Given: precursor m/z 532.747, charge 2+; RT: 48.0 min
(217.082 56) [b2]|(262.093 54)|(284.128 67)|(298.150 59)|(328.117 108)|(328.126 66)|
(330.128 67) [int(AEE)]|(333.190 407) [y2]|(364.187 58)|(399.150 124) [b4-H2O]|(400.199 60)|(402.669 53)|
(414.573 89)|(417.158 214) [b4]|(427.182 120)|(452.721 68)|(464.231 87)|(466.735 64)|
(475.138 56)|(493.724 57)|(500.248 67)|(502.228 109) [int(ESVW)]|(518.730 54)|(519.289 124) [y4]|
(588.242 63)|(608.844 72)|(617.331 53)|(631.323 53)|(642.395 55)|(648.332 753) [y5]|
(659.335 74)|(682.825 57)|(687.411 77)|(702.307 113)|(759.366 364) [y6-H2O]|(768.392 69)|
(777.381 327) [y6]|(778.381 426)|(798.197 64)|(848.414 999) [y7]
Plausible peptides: {"DTAEESVWK": "very strong"}
Modifications: none
Molecular formula: C46H69N11O18
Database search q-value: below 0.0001
Protein: MICOS complex subunit mic60 (mic60, O59725)
Protein positions: 180-188
Species: Schizosaccharomyces pombe
Precursor neutral mass: 1063.479 Da

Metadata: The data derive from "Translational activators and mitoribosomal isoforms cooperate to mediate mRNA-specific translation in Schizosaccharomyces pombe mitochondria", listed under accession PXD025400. Organism of origin: Schizosaccharomyces pombe 927. Recorded for this sample: material: mitochondria; extract: anti-cMyc immunoprecipitate. Protease used: trypsin. MS used: timsTOF Pro.